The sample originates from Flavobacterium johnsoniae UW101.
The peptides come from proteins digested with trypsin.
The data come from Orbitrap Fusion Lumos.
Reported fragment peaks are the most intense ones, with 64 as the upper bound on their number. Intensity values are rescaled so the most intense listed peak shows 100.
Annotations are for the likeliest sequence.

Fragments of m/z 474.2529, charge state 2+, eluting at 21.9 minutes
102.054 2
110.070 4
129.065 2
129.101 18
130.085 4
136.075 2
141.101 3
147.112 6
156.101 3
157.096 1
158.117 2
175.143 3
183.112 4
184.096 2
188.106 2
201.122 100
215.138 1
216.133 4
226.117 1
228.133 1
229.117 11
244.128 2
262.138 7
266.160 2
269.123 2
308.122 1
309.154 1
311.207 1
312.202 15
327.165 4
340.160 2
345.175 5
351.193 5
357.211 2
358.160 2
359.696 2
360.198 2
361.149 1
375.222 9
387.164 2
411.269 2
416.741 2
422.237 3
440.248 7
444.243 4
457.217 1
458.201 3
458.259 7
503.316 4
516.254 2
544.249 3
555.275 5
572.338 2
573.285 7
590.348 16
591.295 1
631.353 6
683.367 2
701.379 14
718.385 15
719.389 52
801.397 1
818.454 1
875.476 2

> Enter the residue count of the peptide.
Its length is 8 residues.

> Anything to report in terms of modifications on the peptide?
No, none to report.

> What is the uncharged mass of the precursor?
The expression (m/z − 1.00728) × 2 evaluates to 946.491 Da.

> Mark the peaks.
147.112 = y1 +K; 262.138 = y2 +D; 375.222 = y3 +L; 503.316 = y4 +K; 590.348 = y5 +S; 719.389 = y6 +E; 360.198 = y6²⁺; 416.741 = y7²⁺ +I; 229.117 = b2 +DI; 358.160 = b3 +E; 573.285 = b5 +SK; 801.397 = b7 +LD; 129.101 = y1-H2O; 130.085 = y1-NH3; 244.128 = y2-H2O; 357.211 = y3-H2O; 572.338 = y5-H2O; 701.379 = y6-H2O; 351.193 = y6-H2O²⁺; 555.275 = b5-H2O; 201.122 = a2; 216.133 = int. SK; 327.165 = int. ESK-H2O; 345.175 = int. ESK; 444.243 = int. SKLD; 458.259 = int. IESK; 102.054 = Imm-E

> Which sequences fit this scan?
DIESKLDK
Estimated probability: 99%

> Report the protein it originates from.
Electron transport protein SCO1/SenC (Fjoh_2416, A5FH72), residues 86 to 93.

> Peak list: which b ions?
b2, b3, b5 and b7.